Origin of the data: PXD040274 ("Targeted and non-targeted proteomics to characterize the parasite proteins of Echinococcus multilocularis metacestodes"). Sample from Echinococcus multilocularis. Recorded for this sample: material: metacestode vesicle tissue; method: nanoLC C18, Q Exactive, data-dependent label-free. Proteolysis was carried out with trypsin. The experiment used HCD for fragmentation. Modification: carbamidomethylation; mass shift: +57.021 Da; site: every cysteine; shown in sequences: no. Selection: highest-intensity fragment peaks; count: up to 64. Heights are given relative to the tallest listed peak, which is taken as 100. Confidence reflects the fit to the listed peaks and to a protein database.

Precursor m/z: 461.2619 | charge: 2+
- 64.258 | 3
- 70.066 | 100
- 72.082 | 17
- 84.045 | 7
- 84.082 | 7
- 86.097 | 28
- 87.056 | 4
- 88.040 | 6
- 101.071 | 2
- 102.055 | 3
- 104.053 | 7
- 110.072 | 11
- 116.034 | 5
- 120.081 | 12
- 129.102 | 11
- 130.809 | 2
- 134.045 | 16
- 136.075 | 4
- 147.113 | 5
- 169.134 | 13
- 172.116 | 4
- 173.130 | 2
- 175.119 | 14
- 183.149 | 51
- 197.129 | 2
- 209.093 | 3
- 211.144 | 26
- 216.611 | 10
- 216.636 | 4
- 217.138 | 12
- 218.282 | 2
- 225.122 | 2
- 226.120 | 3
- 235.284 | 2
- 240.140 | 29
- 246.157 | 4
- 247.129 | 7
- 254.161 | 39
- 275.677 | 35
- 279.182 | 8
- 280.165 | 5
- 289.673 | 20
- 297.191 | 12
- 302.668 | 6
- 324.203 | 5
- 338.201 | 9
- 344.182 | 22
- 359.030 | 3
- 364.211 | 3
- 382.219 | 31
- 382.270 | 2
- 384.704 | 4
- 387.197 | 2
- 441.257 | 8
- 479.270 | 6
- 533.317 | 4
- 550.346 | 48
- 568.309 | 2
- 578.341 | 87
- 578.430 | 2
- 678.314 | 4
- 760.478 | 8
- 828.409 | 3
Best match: RPQPVPID, very high
Calculated mass: 920.5080 Da; Mass error: +1.4 ppm; Share of listed intensity explained: 71%; Backbone bonds with an ion: 6 of 7; Protein: Epimerase family protein sdr39u1 (EmuJ_000708500, A0A068Y435); Residues: 367-374; Order not fixed by the main ion series: R1-P2
Ions assigned:
70.066,imm(P)
72.082,imm(V)
84.045,imm(Q-NH3)
86.097,imm(L/I)
88.040,imm(D)
101.071,imm(Q)
116.034,y1-H2O
134.045,y1
169.134,PV-CO internal
183.149,PI-CO internal
197.129,PV internal
211.144,PI internal
226.120,PQ internal
240.140,b4 2+
247.129,y2
254.161,b2
289.673,b5 2+
338.201,b6 2+
344.182,y3
364.211,b3-H2O
382.219,b3
479.270,b4
550.346,a5
578.341,b5